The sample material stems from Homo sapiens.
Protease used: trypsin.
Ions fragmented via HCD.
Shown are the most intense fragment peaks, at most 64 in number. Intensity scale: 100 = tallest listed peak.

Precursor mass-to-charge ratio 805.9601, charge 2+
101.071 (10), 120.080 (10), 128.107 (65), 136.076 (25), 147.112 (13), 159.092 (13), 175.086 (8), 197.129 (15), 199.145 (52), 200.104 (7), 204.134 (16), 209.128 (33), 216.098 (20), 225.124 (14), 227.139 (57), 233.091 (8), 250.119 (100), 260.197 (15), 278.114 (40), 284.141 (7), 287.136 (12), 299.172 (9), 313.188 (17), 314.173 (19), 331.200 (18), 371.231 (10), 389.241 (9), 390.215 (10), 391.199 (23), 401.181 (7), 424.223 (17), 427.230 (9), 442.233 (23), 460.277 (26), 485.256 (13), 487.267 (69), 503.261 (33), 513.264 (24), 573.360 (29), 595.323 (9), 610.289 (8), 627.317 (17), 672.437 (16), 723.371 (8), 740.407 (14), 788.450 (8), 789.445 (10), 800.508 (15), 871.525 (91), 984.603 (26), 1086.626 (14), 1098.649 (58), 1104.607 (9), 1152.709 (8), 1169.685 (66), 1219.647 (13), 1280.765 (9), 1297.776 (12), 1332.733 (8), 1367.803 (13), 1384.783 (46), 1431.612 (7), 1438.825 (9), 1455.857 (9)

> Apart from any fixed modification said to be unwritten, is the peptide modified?
Yes, specifically acetylation on the N-terminus.

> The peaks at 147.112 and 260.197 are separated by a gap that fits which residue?
Spacing 113.085 -> leucine or isoleucine (L/I), residue mass 113.084.

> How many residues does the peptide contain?
Residue count: 15.

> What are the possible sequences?
[Acetyl]-LASQANIAQVLAELK
Assignment confidence: 99%

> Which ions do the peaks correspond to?
immonium Q at 101.071 | a1 at 128.107 | y1 at 147.112 | a2 at 199.145 | internal QA at 200.104 | b2-H2O at 209.128 | internal SQ at 216.098 | b2 at 227.139 | y2 at 260.197 | internal ASQ at 287.136 | internal ANI at 299.172 | internal IAQ at 313.188 | b3 at 314.173 | y3-H2O at 371.231 | y3 at 389.241 | internal SQAN at 401.181 | b4-H2O at 424.223 | internal QANI at 427.230 | b4 at 442.233 | y4 at 460.277 | b5 at 513.264 | y5 at 573.360 | b6-NH3 at 610.289 | b6 at 627.317 | y6 at 672.437 | b7-NH3 at 723.371 | b7 at 740.407 | y8 at 871.525 | y9 at 984.603 | y10 at 1098.649 | y11 at 1169.685 | y13 at 1384.783